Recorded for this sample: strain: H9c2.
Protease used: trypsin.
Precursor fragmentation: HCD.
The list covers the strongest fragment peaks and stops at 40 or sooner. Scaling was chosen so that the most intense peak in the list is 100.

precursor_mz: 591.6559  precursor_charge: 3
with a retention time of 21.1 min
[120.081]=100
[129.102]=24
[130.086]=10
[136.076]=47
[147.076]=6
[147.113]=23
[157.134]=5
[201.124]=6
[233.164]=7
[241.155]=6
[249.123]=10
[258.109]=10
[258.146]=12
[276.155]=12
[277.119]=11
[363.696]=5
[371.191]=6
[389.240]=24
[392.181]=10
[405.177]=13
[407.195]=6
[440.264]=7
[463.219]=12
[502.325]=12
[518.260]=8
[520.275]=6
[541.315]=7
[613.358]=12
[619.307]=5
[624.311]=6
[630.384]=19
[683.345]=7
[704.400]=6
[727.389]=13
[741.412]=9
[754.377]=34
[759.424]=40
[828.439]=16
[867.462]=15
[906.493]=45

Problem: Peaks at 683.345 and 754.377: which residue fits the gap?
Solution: Observed 71.032, residue mass 71.037, matched to alanine (A).

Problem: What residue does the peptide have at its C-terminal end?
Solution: K, that is, lysine.

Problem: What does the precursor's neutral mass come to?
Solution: Neutral mass = 3 × (m/z − 1.00728) = 1771.946 Da.

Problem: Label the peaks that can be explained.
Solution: {"y1 +K": 147.113, "y2 +E": 276.155, "y3 +L": 389.240, "y4 +I": 502.325, "y5 +Q": 630.384, "y6 +E": 759.424, "y7 +F": 906.493, "b3 +YKD": 407.195, "b4 +L": 520.275, "b5 +Y": 683.345, "b6 +A": 754.377, "b7 +L": 867.462, "y1-H2O": 129.102, "y1-NH3": 130.086, "y2-H2O": 258.146, "y5-NH3": 613.358, "FE-CO internal": 249.123, "EQ internal": 258.109, "FE internal": 277.119, "EQI internal": 371.191, "DLY internal": 392.181, "FEQ internal": 405.177, "DLYA internal": 463.219, "LFEQ internal": 518.260, "imm(F)": 120.081, "imm(Y)": 136.076}

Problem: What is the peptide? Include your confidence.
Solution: {"YKDLYALFEQILEK": 0.99}

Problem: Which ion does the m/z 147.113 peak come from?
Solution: Assignment for m/z 147.113: y1, i.e. the last residue (K), charge 1+.

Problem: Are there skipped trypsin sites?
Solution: 1: after K2.

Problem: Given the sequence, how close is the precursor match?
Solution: Error +3.5 ppm vs. calculated m/z 591.6538.